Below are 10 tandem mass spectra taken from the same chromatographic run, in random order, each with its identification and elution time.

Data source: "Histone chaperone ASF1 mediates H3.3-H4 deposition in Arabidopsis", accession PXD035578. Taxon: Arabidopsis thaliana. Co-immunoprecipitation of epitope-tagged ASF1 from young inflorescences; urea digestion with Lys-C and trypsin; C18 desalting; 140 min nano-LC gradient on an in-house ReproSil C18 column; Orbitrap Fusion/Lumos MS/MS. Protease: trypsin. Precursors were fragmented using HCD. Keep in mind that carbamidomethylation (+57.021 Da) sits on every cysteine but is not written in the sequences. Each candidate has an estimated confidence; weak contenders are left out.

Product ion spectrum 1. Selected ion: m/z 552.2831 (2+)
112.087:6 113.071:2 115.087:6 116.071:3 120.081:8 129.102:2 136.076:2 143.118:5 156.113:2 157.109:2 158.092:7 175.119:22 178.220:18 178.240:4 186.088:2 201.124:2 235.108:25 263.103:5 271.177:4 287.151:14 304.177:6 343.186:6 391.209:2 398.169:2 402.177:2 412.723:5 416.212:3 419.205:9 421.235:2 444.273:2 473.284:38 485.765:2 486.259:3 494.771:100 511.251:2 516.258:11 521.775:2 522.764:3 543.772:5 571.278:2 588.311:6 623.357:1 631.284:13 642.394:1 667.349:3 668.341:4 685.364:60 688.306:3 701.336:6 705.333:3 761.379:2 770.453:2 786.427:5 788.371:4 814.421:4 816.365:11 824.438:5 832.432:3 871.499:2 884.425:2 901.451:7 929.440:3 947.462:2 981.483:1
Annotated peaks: y1 +R at 175.12 | y4 +GQL at 473.28 | y5 +D at 588.31 | y6 +P at 685.36 | y6(2+) at 343.19 | y7(2+) +R at 421.24 | y8(2+) +F at 494.77 | b2 +DF at 263.10 | b3 +R at 419.21 | b4 +P at 516.26 | b5 +D at 631.28 | b6 +G at 688.31 | b7 +Q at 816.37 | y1-H2O at 157.11 | y1-NH3 at 158.09 | y2-NH3 at 271.18 | y6-H2O at 667.35 | y6-NH3 at 668.34 | y7-NH3 at 824.44 | y7-NH3(2+) at 412.72 | y8-H2O(2+) at 485.77 | y8-NH3(2+) at 486.26 | b3-NH3 at 402.18 | a2 at 235.11 | a3 at 391.21 | a7 at 788.37 | parent-NH3(2+) at 543.77 | int(GQ) at 186.09 | int(FR) at 304.18 | int(PDGQ) at 398.17 | int(PDGQL) at 511.25 | Imm-R-NH3 at 112.09 | Imm-F at 120.08
Best candidate: DFRPDGQLR, 99%
RT (min): 32.0

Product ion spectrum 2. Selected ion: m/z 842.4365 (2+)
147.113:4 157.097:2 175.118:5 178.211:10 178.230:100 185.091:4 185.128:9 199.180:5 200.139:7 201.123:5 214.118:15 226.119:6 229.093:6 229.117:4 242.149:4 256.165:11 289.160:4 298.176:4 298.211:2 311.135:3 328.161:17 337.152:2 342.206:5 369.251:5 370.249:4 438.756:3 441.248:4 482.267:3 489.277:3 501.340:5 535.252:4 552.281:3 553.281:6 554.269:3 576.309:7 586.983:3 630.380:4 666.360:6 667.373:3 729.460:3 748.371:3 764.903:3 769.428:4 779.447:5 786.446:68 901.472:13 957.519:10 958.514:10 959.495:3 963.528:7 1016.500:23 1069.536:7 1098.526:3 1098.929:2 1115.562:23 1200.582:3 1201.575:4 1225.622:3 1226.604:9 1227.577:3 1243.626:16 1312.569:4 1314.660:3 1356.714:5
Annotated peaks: y1 +R at 175.12 | y2 +N at 289.16 | y4 +SI at 489.28 | y5 +S at 576.31 | y7 +PI at 786.45 | y8 +D at 901.47 | y9 +D at 1016.50 | y10 +V at 1115.56 | y11 +Q at 1243.63 | y12 +L at 1356.71 | b2 +VN at 214.12 | b3 +N at 328.16 | b4 +L at 441.25 | y11-H2O at 1225.62 | y11-NH3 at 1226.60 | b3-NH3 at 311.14 | b5-NH3 at 552.28 | int(IS) at 201.12 | int(NN) at 229.09 | int(LQ) at 242.15 | int(PIS) at 298.18
Best candidate: VNNLQVDDPISSINR, 99%
RT (min): 75.4

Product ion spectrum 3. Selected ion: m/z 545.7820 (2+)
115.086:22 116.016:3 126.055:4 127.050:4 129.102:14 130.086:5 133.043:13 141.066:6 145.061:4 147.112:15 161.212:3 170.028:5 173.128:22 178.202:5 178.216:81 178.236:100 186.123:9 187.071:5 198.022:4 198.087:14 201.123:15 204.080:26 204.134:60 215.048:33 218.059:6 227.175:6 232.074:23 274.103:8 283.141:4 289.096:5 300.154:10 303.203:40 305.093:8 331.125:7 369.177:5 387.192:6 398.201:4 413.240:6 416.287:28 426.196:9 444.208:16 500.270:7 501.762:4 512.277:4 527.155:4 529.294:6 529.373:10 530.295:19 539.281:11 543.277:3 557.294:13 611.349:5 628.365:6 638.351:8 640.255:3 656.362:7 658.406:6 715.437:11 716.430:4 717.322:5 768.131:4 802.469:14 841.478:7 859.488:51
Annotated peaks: y1 +K at 147.11 | y2 +G at 204.13 | y3 +V at 303.20 | y4 +L at 416.29 | y5 +I at 529.37 | y6 +E at 658.41 | y7 +G at 715.44 | y8 +S at 802.47 | y9 +G at 859.49 | b2 +AC at 232.07 | b3 +G at 289.10 | y1-H2O at 129.10 | y1-NH3 at 130.09 | y2-H2O at 186.12 | y9-H2O at 841.48 | a2 at 204.08 | int(SGE) at 274.10 | int(GEI) at 300.15 | int(CGS) at 305.09 | int(GSGE) at 331.13 | int(GEIL) at 413.24 | Imm-C(cam) at 133.04
Best candidate: ACGSGEILVGK, 99%
RT (min): 31.9

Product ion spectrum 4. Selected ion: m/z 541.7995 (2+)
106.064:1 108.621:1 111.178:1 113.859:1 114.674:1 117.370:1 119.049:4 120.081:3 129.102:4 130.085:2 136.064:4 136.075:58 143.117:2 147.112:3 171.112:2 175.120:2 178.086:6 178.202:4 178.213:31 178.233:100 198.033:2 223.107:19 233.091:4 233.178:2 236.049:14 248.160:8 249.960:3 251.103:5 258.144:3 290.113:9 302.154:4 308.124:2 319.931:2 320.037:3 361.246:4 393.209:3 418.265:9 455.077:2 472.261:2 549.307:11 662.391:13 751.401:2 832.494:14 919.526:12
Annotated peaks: y1 +K at 147.11 | y2 +T at 248.16 | y3 +L at 361.25 | y4 +G at 418.27 | y5 +M at 549.31 | y6 +L at 662.39 | y8 +GL at 832.49 | y9 +S at 919.53 | b2 +YS at 251.10 | b3 +G at 308.12 | y1-H2O at 129.10 | y1-NH3 at 130.09 | b2-H2O at 233.09 | b3-H2O at 290.11 | a2 at 223.11 | int(GL-CO) at 143.12 | int(GL) at 171.11 | int(SGL) at 258.14 | int(LMG) at 302.15 | Imm-Y at 136.08
Best candidate: YSGLLMGLTK, 99%
RT (min): 84.9

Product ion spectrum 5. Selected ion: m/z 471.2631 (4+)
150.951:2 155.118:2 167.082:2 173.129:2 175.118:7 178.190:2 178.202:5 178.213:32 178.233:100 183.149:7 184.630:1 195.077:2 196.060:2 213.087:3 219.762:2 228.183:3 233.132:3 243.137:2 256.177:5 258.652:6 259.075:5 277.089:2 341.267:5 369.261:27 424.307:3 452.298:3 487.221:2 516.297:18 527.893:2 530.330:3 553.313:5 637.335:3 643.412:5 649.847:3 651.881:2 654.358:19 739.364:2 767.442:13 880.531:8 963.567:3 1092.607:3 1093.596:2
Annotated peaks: y1 +R at 175.12 | y4 +SYK at 553.31 | y5 +T at 654.36 | y6 +L at 767.44 | y7 +I at 880.53 | b2 +RV at 256.18 | b3 +I at 369.26 | b4 +M(ox) at 516.30 | b4(2+) at 258.65 | y5-NH3 at 637.34 | y8-CH4SO at 963.57 | y9-CH4SO at 1092.61 | b4-CH4SO at 452.30 | a2 at 228.18 | a3 at 341.27 | int(M(ox)PLE) at 487.22
Best candidate: RVIM(ox)PLEM(ox)ILTSYKR, 99%
RT (min): 88.2

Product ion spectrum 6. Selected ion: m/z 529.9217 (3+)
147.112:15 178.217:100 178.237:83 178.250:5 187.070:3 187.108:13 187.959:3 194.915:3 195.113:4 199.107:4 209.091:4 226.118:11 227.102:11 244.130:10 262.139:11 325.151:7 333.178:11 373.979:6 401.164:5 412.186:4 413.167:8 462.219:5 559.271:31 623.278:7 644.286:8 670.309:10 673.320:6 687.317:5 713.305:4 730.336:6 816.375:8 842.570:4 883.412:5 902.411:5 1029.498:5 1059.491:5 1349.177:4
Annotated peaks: y1 +K at 147.11 | y2 +D at 262.14 | y3 +A at 333.18 | y4 +E at 462.22 | y5 +P at 559.27 | y7 +EQ at 816.38 | y9 +DK at 1059.49 | y11(2+) +GE at 623.28 | y13(2+) +DV at 730.34 | b2 +KD at 244.13 | b6 at 644.29 | b9 +KEQ at 1029.50 | y6-NH3 at 670.31 | b2-H2O at 226.12 | b2-NH3 at 227.10 | b8-H2O at 883.41 | int(DVGE) at 401.16 | int(PEAD) at 413.17
Best candidate: KDVGEDKEQPEADK, 99%
RT (min): 6.7

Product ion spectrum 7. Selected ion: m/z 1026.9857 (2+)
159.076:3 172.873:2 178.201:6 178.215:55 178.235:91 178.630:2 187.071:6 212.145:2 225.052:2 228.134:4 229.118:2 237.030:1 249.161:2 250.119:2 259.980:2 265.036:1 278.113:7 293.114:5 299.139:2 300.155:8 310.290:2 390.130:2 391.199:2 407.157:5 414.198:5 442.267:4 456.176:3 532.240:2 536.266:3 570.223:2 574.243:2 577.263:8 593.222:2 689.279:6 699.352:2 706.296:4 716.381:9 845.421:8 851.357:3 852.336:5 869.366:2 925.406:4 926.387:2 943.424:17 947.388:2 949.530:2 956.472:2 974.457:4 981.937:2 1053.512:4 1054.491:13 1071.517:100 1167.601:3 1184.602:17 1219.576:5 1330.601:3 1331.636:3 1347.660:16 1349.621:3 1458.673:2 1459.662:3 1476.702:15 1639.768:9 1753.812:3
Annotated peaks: y6 at 716.38 | y7 +E at 845.42 | y8 +E at 974.46 | y9 +P at 1071.52 | y9(2+) at 536.27 | y10 +I at 1184.60 | y11 +Y at 1347.66 | y12 +E at 1476.70 | y13 +Y at 1639.77 | y14 +N at 1753.81 | b2 +DA at 187.07 | b3 +L at 300.16 | b4 +N at 414.20 | b5 +Y at 577.26 | b6 +E at 706.30 | b7 +Y at 869.37 | y6-NH3 at 699.35 | y9-H2O at 1053.51 | y9-NH3 at 1054.49 | b6-NH3 at 689.28 | b7-H2O at 851.36 | b7-NH3 at 852.34 | a2 at 159.08 | int(LN) at 228.13 | int(NY-CO) at 250.12 | int(NY) at 278.11 | int(YE) at 293.11 | int(LNY) at 391.20 | int(NYE) at 407.16 | int(YEY) at 456.18 | int(NYEY) at 570.22
Best candidate: DALNYEYIPEEGQNNRK, 99%
RT (min): 60.5

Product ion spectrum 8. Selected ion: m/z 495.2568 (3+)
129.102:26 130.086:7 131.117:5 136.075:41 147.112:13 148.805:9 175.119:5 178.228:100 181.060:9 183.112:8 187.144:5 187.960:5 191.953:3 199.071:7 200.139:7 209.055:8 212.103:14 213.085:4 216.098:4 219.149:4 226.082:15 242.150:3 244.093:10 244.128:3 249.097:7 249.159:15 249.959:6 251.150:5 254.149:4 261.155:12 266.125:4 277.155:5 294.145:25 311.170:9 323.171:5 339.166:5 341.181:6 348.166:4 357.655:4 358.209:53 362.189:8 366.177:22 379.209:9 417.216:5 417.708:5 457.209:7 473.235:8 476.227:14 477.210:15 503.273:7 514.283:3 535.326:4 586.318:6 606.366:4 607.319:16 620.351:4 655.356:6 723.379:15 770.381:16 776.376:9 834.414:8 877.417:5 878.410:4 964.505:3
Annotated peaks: y1 +K at 147.11 | y2 +N at 261.16 | y3 +P at 358.21 | y4 +D at 473.24 | y5 +L at 586.32 | y6 +H at 723.38 | y6(2+) at 362.19 | b2 +EN at 244.09 | y1-H2O at 129.10 | y1-NH3 at 130.09 | y2-NH3 at 244.13 | y3-NH3 at 341.18 | y7-NH3 at 834.41 | y7-H2O(2+) at 417.22 | y7-NH3(2+) at 417.71 | b2-H2O at 226.08 | b3-H2O at 339.17 | a2 at 216.10 | int(HLD) at 366.18 | int(LQH) at 379.21 | Imm-Y at 136.08
Best candidate: ENIYLQHLDPNK, 99%
RT (min): 56.8

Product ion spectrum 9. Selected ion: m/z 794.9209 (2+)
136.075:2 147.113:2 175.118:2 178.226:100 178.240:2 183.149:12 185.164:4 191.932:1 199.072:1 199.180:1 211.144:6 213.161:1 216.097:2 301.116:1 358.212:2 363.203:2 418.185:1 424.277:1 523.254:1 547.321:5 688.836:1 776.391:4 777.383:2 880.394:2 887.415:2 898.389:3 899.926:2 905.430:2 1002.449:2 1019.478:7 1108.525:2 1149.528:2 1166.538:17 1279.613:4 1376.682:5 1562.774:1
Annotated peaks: y1 +R at 175.12 | y3 +ST at 363.20 | y5 +AI at 547.32 | y7 +ND at 776.39 | y8 +E at 905.43 | y9 +N at 1019.48 | y10 +F at 1166.54 | y11 +I at 1279.61 | y12 +P at 1376.68 | y12(2+) at 688.84 | b2 +VI at 213.16 | y8-H2O at 887.42 | y9-NH3 at 1002.45 | y10-NH3 at 1149.53 | a2 at 185.16 | int(NDA) at 301.12 | int(PIF) at 358.21
Best candidate: VIPIFNENDAISTR, 99%
RT (min): 88.9

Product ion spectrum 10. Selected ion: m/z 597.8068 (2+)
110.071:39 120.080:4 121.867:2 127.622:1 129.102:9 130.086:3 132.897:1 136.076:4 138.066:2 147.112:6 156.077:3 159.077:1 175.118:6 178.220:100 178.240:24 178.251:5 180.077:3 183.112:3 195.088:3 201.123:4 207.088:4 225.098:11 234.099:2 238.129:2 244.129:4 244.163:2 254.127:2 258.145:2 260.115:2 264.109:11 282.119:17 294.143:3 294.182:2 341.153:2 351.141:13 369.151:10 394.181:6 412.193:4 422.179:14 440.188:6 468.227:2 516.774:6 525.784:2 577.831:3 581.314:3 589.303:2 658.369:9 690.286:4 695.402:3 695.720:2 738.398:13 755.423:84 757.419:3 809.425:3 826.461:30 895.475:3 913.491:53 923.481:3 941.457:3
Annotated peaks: y1 +R at 175.12 | y5 at 658.37 | y6 +P at 755.42 | y7 +A at 826.46 | y8 +S at 913.49 | y9(2+) +H at 525.78 | b3 +SGH at 282.12 | b4 +S at 369.15 | b5 +A at 440.19 | y6-NH3 at 738.40 | y7-NH3 at 809.43 | y8-H2O at 895.48 | y9-H2O(2+) at 516.77 | b3-H2O at 264.11 | b4-H2O at 351.14 | b5-H2O at 422.18 | a3 at 254.13 | a4 at 341.15 | a5 at 412.19 | int(SA) at 159.08 | int(GH) at 195.09 | int(HS-H2O) at 207.09 | int(HS) at 225.10 | int(PPLC) at 468.23 | int(PPLCI) at 581.31 | Imm-H at 110.07
Best candidate: SGHSAPPLCIR, 99%
RT (min): 28.3